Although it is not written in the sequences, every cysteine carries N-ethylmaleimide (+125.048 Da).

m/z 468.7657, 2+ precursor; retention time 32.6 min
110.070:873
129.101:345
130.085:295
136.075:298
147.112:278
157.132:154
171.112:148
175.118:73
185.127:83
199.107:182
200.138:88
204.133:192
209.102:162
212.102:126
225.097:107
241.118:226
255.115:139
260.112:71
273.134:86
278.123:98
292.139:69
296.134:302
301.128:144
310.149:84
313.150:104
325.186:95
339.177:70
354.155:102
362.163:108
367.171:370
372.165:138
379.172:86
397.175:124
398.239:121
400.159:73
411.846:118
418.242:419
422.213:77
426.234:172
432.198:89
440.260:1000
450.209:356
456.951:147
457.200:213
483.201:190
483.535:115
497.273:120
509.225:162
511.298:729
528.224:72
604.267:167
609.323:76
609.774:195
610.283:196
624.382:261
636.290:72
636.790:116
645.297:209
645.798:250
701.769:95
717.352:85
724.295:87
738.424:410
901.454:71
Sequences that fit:
1. TPNLAPPAR	99%
Bond coverage: 6 of 8
Neutral mass: 935.517 Da
Stretches of unproven order: P6-A8
Assignments:
171.112	a2
175.118	y1
199.107	b2
313.150	b3
325.186	PNL internal
398.239	a4
418.242	y8^2+
426.234	b4
440.260	y4
497.273	b5
511.298	y5
624.382	y6
738.424	y7

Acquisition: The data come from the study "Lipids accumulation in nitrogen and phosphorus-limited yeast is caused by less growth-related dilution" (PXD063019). The study covers Yarrowia lipolytica and Rhodotorula toruloides. The proteins underwent trypsin digestion. The technique used to fragment the peptides was HCD.